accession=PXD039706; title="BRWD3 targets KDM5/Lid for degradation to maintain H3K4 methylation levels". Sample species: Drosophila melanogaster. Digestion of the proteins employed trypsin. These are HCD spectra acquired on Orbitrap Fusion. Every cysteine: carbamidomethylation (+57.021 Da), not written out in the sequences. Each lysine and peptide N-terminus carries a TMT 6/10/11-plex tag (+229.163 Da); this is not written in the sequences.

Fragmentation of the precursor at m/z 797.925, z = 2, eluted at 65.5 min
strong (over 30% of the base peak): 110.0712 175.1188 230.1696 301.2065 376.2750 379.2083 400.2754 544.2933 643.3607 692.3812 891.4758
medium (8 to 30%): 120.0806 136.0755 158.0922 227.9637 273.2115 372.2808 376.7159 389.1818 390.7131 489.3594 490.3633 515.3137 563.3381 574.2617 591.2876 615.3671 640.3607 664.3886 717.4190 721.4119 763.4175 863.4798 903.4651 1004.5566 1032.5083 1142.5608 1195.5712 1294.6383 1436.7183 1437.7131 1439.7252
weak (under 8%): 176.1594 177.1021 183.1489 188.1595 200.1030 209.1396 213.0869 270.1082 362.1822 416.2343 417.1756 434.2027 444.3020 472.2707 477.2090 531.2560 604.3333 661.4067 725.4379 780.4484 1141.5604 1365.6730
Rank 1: AVYEAQLPDGFR [99%]
Calculated mass: 1593.8354 Da
Intensity explained: 57%
Bonds covered: 9 of 11
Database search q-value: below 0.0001
Observed mass: 1593.835 Da
Labelled peaks: 379.2083 -> y3, 230.1696 -> tag ion, 891.4758 -> b6, 400.2754 -> b2, 175.1188 -> y1, 692.3812 -> b4, 301.2065 -> b1, 1195.5712 -> y10, 763.4175 -> b5, 120.0806 -> immonium F, 574.2617 -> y5-17, 903.4651 -> y8, 273.2115 -> a1, 563.3381 -> b3, 1004.5566 -> b7, 863.4798 -> a6, 136.0755 -> immonium Y, 591.2876 -> y5, 664.3886 -> a4, 1294.6383 -> y11, 372.2808 -> a2, 158.0922 -> y1-17, 1032.5083 -> y9, 213.0869 -> int PD, 270.1082 -> int PDG, 200.1030 -> int AQ, 417.1756 -> int PDGF, 477.2090 -> y4-17, 362.1822 -> y3-17